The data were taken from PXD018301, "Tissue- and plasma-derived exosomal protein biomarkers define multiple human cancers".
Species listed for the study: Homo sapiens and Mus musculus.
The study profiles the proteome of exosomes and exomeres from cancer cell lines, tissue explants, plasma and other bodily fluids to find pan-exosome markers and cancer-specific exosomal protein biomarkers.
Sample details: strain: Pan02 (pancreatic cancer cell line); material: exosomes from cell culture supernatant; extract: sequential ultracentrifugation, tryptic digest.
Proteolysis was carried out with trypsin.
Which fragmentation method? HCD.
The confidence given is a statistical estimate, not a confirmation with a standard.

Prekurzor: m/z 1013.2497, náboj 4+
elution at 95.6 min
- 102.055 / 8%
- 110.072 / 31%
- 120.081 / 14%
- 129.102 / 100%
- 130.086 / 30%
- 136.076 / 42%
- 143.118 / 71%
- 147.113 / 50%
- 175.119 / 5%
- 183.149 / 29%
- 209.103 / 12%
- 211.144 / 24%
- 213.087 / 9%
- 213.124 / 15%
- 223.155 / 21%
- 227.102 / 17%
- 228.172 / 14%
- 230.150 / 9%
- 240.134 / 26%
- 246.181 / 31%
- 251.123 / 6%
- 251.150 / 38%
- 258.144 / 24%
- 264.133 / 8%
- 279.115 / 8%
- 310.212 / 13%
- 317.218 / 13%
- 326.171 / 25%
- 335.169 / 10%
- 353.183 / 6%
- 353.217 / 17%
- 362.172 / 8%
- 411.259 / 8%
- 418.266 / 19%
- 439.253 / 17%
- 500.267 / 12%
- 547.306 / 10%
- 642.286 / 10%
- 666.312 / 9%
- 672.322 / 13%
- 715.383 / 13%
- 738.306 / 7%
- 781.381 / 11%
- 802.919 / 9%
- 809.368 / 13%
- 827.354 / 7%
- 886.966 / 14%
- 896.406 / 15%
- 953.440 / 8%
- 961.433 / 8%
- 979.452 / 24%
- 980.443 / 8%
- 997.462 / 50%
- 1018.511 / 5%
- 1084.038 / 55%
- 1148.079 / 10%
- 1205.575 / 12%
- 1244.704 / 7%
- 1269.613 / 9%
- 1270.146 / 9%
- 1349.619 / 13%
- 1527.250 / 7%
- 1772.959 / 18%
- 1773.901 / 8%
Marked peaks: 147.11 y1+ +K | 246.18 y2+ +V | 317.22 y3+ +A | 418.27 y4+ +T | 547.31 y5+ +E | 715.38 y13++ | 1084.04 y19++ | 1148.08 y20++ +K | 1527.25 y28++ | 1018.51 y28+++ | 258.14 b2+ +(cam)-LS | 500.27 b4+ +LE | 672.32 b6+ +GD | 809.37 b7+ +H | 896.41 b8+ +S | 997.46 b9+ +T | 1349.62 b13+ | 129.10 y1-H2O+ | 130.09 y1-NH3+ | 228.17 y2-H2O+ | 240.13 b2-H2O+ | 353.22 b3-H2O+ | 979.45 b9-H2O+ | 666.31 b13-H2O++ | 143.12 a1+ | 230.15 a2+ | 781.38 a7+ | 353.18 internal PPSA | 362.17 internal PYT | 738.31 internal PYTNFD | 102.06 imm E | 110.07 imm H | 120.08 imm F | 136.08 imm Y
Match: (cam)-LSLEGDHSTPPSAYGSVKPYTNFDAERDALNIETAVK
Reliability: toss-up